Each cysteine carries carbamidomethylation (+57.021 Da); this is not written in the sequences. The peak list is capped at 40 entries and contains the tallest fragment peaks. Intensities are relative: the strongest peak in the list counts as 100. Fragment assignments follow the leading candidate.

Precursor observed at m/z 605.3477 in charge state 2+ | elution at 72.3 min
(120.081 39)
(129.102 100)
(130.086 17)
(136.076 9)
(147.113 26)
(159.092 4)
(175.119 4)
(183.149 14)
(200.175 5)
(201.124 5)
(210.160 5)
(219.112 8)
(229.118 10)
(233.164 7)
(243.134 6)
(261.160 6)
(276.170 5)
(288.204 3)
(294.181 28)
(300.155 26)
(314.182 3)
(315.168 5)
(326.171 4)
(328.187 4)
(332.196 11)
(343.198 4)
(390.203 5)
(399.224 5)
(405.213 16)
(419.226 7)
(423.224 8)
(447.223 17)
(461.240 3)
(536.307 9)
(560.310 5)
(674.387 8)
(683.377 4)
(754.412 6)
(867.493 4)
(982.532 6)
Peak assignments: y1 +K 147.11, y2 +F 294.18, y3 +E 423.22, y4 +I 536.31, y5 +F 683.38, y6 +A 754.41, y7 +L 867.49, y8 +D 982.53, b3 +KVD 343.20, b6 +LAF 674.39, y1-H2O 129.10, y1-NH3 130.09, y2-H2O 276.17, y3-H2O 405.21, b2-H2O 210.16, b3-NH3 326.17, a2 200.18, int DL-CO 201.12, int AF 219.11, int DL 229.12, int FI-CO 233.16, int IE 243.13, int FI 261.16, int DLA 300.16, int VDL 328.19, int LAF 332.20, int FIE 390.20, int VDLA 399.22, int DLAF 447.22, int AFIE 461.24, immonium F 120.08
Possible sequences:
1. KVDLAFIEFK, probability 0.99
Modified residues: none | Elemental formula: C59H92N12O15 | Calculated mass: 1208.6805 Da | Matched intensity: 88% | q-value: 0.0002 | Order not shown by the fragments: K1-V2

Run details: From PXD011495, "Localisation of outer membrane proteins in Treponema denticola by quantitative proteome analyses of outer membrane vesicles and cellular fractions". This sample is of Treponema denticola ATCC 35405 origin. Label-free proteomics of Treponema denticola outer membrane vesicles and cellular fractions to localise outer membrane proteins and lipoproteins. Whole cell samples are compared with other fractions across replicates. Experimental condition: strain: ATCC 35405. Protease for the digest: trypsin. The instrument in this experiment was Q Exactive.